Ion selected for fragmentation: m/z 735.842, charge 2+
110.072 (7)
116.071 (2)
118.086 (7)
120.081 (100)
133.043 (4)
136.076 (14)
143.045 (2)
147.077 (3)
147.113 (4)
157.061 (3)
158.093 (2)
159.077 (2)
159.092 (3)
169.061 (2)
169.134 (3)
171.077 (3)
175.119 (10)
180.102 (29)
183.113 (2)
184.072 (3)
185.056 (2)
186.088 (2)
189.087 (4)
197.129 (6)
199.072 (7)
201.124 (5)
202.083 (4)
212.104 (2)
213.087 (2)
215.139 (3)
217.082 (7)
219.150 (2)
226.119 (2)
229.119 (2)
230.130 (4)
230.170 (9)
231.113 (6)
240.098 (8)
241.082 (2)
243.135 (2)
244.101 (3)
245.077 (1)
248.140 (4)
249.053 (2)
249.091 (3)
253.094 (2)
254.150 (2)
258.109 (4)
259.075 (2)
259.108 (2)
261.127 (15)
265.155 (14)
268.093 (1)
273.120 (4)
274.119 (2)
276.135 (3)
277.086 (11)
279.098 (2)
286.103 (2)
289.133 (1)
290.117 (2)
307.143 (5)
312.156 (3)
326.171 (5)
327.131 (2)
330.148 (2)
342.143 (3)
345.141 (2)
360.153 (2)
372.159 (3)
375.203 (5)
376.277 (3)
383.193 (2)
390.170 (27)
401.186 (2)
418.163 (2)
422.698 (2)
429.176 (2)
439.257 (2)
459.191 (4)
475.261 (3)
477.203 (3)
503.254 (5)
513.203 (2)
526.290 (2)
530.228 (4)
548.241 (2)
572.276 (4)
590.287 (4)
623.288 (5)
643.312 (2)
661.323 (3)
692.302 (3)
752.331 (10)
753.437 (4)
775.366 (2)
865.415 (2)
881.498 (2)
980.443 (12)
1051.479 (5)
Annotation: 118.086 = y1+ | 265.155 = y2+ | 261.127 = b2+ | 390.170 = b3+ | 503.254 = b4+ | 590.287 = b5+ | 661.323 = b6+ | 775.366 = b7+ | 375.203 = y3-H2O+ | 197.129 = b2-CH4SO+ | 326.171 = b3-CH4SO+ | 372.159 = b3-H2O+ | 439.257 = b4-CH4SO+ | 526.290 = b5-CH4SO+ | 572.276 = b5-H2O+ | 643.312 = b6-H2O+ | 475.261 = a4+ | 273.120 = int(SAN) | 327.131 = int(SEQ-H2O) | 345.141 = int(SEQ) | 360.153 = int(SANS) | 477.203 = int(M(ox)ELS) | 120.081 = imm. F
Putative IDs:
- LM(ox)ELSANSSEQFV, secure
PTMs: oxidation on M2
Intensity explained: 42%
Bond coverage: 8 of 12
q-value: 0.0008
Precursor neutral mass: 1469.669 Da

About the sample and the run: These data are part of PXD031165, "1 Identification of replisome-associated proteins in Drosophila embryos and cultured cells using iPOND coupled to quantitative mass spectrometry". In terms of species, the sample is from Drosophila melanogaster. Experimental condition: extract: iPOND streptavidin pull-down of EdU-labelled nascent chromatin; multiplexed conditions: EdU pulse and thymidine chase replicates. The digest was prepared with trypsin. The peptide ions were fragmented by HCD.